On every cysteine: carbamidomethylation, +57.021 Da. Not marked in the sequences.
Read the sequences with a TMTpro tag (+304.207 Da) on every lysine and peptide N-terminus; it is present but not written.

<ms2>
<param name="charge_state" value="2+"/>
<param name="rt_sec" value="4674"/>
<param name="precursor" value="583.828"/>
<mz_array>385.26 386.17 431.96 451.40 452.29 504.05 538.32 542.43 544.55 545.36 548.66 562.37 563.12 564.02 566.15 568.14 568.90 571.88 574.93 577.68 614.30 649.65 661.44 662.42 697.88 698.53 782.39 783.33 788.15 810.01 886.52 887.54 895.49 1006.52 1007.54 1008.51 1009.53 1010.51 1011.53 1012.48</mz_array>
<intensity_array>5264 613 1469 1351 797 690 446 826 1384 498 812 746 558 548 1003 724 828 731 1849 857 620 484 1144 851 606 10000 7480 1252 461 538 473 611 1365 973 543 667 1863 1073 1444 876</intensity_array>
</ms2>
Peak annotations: y3 = 385.26, b4 = 782.39, b5 = 895.49, precursor-H2O(2+) = 574.93, y3 M+1 = 386.17, b4 M+1 = 783.33
First choice: FSQDLPR [moderate, 75%]; else none of these [very low, 25%]

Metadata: The sample material stems from Homo sapiens. Conditions of this sample: strain: HEK293; material: streptavidin pulldown of cell lysate; extract: biotinylated proteins (BASU proximity labelling, streptavidin enrichment); mixed conditions: ZIKV sfRNA-BoxB or control RNA motif, Zika virus or mock infection. enzyme=trypsin. The instrument in this experiment was Q Exactive HF; ions were fragmented by CID. MS2 resolution: low (0.5 m/z tolerance).